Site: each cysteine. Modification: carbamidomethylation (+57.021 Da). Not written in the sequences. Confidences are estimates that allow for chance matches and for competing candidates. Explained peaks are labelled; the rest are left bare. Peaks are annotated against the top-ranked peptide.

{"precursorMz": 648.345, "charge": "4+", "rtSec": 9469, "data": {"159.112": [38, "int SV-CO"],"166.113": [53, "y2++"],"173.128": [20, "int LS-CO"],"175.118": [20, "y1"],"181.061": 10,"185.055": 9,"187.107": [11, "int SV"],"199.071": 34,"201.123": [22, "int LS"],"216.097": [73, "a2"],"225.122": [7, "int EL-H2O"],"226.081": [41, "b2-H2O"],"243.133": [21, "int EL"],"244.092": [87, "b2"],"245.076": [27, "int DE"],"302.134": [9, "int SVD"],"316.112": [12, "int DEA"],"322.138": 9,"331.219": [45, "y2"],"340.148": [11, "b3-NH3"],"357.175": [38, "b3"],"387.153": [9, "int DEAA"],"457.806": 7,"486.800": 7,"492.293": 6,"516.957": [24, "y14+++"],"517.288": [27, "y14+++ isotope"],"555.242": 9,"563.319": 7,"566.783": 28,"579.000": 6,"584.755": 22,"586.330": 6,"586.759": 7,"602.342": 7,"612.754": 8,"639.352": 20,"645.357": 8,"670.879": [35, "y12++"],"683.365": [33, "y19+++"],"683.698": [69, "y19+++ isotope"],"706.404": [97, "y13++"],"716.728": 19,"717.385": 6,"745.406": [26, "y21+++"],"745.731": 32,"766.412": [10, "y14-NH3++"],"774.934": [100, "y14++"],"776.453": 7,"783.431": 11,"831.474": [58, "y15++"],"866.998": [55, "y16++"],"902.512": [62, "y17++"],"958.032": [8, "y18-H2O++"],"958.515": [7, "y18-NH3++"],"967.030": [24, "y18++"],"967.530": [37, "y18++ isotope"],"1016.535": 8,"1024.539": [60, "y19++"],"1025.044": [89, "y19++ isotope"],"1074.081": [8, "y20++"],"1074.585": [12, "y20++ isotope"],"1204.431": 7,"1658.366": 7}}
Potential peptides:
1) NELSVDEAALHAAVIAINEAIDRR 0.99
Calculated mass: 2589.3511 Da; Cleavages seen: 13 of 23; Protein's organism: Homo sapiens; Order not shown by the fragments: N1-E2, A13-D22

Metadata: The material is from Homo sapiens. Supernatants were precipitated with trichloroacetic acid, reduced with DTT, alkylated with acrylamide and run on SDS-PAGE, then digested in-gel with trypsin. Peptides were separated by nano-UPLC on a C18 column and analysed by Q Exactive top-10 HCD; quantification used spectral counts. Sample conditions: material: monocyte culture supernatant (secretome); method: SDS-PAGE in-gel digest, nanoLC-MS/MS Q Exactive HCD, label-free. Acquired with HCD fragmentation.